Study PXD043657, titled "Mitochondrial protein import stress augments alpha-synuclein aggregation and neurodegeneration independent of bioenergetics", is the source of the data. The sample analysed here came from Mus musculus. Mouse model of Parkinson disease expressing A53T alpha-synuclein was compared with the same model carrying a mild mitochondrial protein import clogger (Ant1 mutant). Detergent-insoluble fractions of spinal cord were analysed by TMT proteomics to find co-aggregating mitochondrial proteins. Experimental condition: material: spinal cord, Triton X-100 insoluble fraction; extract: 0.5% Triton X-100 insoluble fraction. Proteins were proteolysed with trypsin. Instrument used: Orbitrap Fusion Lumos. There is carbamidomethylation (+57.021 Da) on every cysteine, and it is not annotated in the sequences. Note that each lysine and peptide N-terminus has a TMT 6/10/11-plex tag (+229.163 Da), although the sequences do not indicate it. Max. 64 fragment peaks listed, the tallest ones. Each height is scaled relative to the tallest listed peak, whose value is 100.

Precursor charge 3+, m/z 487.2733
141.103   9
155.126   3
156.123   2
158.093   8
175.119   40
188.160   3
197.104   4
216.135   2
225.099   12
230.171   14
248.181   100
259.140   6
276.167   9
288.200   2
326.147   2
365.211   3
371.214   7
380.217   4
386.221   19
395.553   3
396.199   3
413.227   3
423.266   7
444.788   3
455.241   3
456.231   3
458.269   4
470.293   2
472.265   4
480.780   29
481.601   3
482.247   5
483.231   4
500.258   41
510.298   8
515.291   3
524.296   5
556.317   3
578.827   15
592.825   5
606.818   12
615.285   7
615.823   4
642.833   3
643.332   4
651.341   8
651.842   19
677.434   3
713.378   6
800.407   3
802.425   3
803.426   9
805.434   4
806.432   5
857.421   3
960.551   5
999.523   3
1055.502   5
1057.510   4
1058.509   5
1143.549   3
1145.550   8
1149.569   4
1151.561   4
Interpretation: not identified
Observed mass: 1458.798 Da